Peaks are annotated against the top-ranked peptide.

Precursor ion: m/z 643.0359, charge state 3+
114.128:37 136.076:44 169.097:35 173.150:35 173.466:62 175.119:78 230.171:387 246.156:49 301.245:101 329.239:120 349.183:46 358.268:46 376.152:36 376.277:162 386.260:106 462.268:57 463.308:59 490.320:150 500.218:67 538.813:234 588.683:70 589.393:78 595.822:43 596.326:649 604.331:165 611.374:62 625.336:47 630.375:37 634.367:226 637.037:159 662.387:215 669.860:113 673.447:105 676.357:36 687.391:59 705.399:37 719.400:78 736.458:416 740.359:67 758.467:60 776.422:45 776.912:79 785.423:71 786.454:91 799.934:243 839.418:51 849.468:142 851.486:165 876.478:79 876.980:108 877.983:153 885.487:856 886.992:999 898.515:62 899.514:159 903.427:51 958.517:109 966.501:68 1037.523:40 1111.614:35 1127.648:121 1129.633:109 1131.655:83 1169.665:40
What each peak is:
596.326,b6^2
736.458,y4
230.171,cleaved tag
799.934,y9^2
538.813,b5^2
662.387,y7^2
604.331,b3
851.486,y5
376.277,y1
637.037,parent-H2O^3
490.320,y2
329.239,b1
669.860,b7^2
386.260,b2
301.245,a1
719.400,b8^2
589.393,y3
358.268,a2
776.422,b9^2
Possible sequences:
1. [+229.1629]-VGW[+31.9898]K[+229.1629]DDFVNK[+229.1629]	90%
Molecular formula: C80[13C]12H142N17[15N]3O24; Intensity explained: 42%; Cleavages seen: 8 of 9; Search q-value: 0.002

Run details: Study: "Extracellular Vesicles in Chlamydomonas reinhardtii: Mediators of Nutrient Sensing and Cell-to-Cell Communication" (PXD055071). Organism(s): Chlamydomonas reinhardtii. The study examines extracellular vesicles released by the green microalga Chlamydomonas reinhardtii at different growth stages and under nitrogen depletion. EV proteomes were compared across logarithmic growth, nitrogen depletion and plateau (stationary) stage cultures, each in triplicate. Recorded for this sample: material: extracellular vesicles from culture medium. The enzyme used for digestion was trypsin. The instrument was Orbitrap Fusion, and the fragmentation method was HCD.